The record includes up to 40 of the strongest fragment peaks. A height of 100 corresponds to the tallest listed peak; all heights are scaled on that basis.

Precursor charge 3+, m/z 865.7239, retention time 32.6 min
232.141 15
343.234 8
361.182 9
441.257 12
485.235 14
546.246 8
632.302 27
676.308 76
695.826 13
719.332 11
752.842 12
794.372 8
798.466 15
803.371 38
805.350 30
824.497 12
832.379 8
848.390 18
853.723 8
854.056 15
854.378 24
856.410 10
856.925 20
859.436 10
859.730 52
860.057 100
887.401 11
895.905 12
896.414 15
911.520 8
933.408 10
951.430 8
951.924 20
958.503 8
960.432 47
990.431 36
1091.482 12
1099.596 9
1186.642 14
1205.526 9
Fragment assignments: 232.14 = y2, 361.18 = y3, 441.26 = b4, 546.25 = y10^2, 676.31 = y6, 695.83 = b12^2, 752.84 = b13^2, 794.37 = b14-18^2, 798.47 = b7, 803.37 = b14^2, 805.35 = y7, 859.73 = parent-18^3, 860.06 = parent-17^3, 887.40 = b16-17^2, 895.91 = b16^2, 896.41 = b16^2+i, 933.41 = y8, 951.43 = b17-18^2, 951.92 = b17-17^2, 958.50 = b8, 960.43 = b17^2, 990.43 = y9, 1091.48 = y10, 1205.53 = y11
Likeliest peptide: GNLRPFIC[Carbamidomethyl]STDENTGQEPSMEGR
Estimated probability: 0.99
Modified residues: carbamidomethylation on C8
Molecular formula: C105H167N33O40S2
Calculated mass: 2594.1489 Da
Precursor error: +0.4 ppm
Intensity explained: 73%
Precursor neutral mass: 2594.150 Da

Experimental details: Experimental condition: run type: standard. Spectra were acquired by HCD fragmentation. Material: synthetic peptides.